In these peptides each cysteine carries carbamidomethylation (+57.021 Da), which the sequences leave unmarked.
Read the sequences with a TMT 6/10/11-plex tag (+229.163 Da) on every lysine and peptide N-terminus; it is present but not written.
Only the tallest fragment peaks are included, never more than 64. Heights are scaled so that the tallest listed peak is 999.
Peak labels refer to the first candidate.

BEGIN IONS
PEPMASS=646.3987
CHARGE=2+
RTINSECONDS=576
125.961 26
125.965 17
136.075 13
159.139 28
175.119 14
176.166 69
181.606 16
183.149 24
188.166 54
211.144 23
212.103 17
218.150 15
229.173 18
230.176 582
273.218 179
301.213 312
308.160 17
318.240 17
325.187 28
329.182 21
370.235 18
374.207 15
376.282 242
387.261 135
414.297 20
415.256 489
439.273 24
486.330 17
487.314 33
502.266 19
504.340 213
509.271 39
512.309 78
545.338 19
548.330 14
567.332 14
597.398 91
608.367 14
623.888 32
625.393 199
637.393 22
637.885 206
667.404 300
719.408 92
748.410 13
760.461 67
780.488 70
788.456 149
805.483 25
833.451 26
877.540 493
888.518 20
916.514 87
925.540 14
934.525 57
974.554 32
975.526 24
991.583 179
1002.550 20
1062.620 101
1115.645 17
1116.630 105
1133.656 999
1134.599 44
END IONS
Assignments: 376.282 [y1 +K] | 504.340 [y2 +Q] | 667.404 [y3 +Y] | 780.488 [y4 +L] | 877.540 [y5 +P] | 439.273 [y5++] | 991.583 [y6 +N] | 301.213 [b1 +A] | 415.256 [b2 +N] | 512.309 [b3 +P] | 625.393 [b4 +L] | 788.456 [b5 +Y] | 916.514 [b6 +Q] | 486.330 [y2-H2O] | 487.314 [y2-NH3] | 974.554 [y6-NH3] | 608.367 [b4-NH3] | 273.218 [a1] | 387.261 [a2] | 597.398 [a4] | 760.461 [a5] | 888.518 [a6] | 637.393 [parent-H2O++] | 637.885 [parent-NH3++] | 212.103 [int NP] | 136.075 [immonium Y]
Peptide: ANPLYQK
Confidence: firm
PTMs: only the fixed ones | Chemical formula: C54[13C]8H100N12[15N]2O15 | Monoisotopic mass: 1290.7702 Da | Mass error: +9.8 ppm | Bond coverage: 6 of 6 | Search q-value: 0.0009 | Source protein: Aspartate carbamoyltransferase catalytic subunit (pyrB, P0A788) | Organism: Escherichia coli | Order taken from the database: none

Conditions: Source organism: Escherichia coli. Experimental condition: strain: DH5-alpha; material: cell lysate digest; medium: LB broth. The enzyme used for digestion was trypsin. Fragmentation was carried out by HCD, with Orbitrap Fusion as the instrument.